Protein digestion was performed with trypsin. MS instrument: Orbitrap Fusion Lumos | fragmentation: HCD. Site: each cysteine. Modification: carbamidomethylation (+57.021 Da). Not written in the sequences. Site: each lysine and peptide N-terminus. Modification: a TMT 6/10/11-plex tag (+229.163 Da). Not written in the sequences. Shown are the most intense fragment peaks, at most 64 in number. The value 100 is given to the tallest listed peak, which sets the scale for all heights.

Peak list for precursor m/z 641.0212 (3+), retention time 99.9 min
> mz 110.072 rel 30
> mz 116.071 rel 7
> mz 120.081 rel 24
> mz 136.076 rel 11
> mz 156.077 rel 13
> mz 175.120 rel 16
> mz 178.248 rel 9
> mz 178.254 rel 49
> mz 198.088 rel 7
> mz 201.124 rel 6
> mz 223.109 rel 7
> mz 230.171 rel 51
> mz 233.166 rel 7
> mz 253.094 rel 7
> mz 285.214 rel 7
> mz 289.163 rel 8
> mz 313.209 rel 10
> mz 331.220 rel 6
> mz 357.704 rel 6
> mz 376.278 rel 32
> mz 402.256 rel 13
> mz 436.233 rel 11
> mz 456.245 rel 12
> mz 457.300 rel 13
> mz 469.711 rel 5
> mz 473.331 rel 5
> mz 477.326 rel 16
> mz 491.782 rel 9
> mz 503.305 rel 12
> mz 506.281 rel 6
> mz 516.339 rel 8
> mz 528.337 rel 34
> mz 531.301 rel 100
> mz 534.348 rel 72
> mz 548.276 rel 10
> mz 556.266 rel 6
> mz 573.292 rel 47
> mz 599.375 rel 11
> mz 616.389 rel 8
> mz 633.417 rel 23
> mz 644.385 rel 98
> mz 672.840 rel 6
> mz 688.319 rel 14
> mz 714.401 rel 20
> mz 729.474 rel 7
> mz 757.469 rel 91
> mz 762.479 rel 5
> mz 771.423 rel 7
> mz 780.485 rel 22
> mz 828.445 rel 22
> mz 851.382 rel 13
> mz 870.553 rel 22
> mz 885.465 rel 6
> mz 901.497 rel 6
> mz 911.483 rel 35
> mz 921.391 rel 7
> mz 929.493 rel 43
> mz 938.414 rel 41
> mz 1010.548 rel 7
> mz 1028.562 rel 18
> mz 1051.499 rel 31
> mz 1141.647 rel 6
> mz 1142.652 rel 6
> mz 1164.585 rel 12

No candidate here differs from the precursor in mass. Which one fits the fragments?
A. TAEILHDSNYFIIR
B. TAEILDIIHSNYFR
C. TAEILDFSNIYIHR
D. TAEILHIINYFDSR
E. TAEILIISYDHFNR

E, namely TAEILIISYDHFNR. How many b and y ions match? 7 for A, 7 for B, 7 for C, 7 for D and 16 for E.

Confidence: near certain
Matched peaks: 110.072 = Imm-H, 120.081 = Imm-F, 136.076 = Imm-Y, 175.120 = y1, 201.124 = IS internal, 230.171 = whole tag, 253.094 = DH internal, 289.163 = y2, 331.220 = b1, 402.256 = b2, 436.233 = y3, 469.711 = y7^2, 503.305 = a3, 531.301 = b3, 556.266 = y4-NH3, 573.292 = y4, 616.389 = a4, 644.385 = b4, 688.319 = y5, 729.474 = a5, 757.469 = b5, 851.382 = y6, 870.553 = b6, 921.391 = y7-NH3, 938.414 = y7, 1051.499 = y8, 1164.585 = y9
Likely interfering peptide: NLAADGGTVLFVGTK/3 at m/z 641.05, with 376.278 = y1, 457.300 = b2, 477.326 = y2, 528.337 = b3, 534.348 = y3, 599.375 = b4, 633.417 = y4, 714.401 = b5, 771.423 = b6, 780.485 = y5, 828.445 = b7, 929.493 = b8, 1028.562 = b9, 1141.647 = b10